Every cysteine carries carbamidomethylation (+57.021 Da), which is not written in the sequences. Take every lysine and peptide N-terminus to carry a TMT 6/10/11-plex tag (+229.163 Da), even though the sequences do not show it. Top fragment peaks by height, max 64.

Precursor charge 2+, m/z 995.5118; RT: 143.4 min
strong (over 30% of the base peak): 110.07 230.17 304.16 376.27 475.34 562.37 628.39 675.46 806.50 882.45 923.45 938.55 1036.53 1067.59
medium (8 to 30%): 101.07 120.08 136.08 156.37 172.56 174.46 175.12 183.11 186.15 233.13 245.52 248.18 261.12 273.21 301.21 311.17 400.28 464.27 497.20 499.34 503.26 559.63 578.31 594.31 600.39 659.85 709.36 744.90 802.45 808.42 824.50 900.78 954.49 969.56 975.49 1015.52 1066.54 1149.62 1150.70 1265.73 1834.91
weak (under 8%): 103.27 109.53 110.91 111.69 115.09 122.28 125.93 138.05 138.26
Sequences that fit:
#1 AYNMVDIIHSVVDER (confidence 90%)
PTMs: only the fixed ones
Formula: C84[13C]4H141N22[15N]O27S
Mass error: -5.1 ppm
Matched intensity: 32%
Bonds covered: 10 of 14
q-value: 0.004
From protein: Propionyl-CoA carboxylase beta chain, mitochondrial (PCCB, A0ABI7ZH36)
Protein's organism: Felis catus
Precursor neutral mass: 1989.009 Da
Residues the ladder does not order: H9-D13
Identified fragments: 230.17 whole tag, 304.16 y2, 923.45 b6, 1036.53 b7, 1067.59 y9, 110.07 immonium H, 1149.62 b8, 175.12 y1, 136.08 immonium Y, 578.31 b3, 301.21 b1, 808.42 b5, 464.27 b2, 273.21 a1, 709.36 b4, 954.49 y8

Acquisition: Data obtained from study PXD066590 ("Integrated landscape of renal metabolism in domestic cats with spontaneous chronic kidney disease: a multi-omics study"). The sample was prepared from Felis catus. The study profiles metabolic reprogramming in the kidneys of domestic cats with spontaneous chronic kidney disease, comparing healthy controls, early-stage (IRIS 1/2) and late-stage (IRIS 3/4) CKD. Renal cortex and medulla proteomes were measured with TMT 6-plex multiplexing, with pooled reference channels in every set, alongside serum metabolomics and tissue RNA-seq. Sample details: material: kidney cortex. The enzyme used for digestion was trypsin. Run on Orbitrap Fusion Lumos.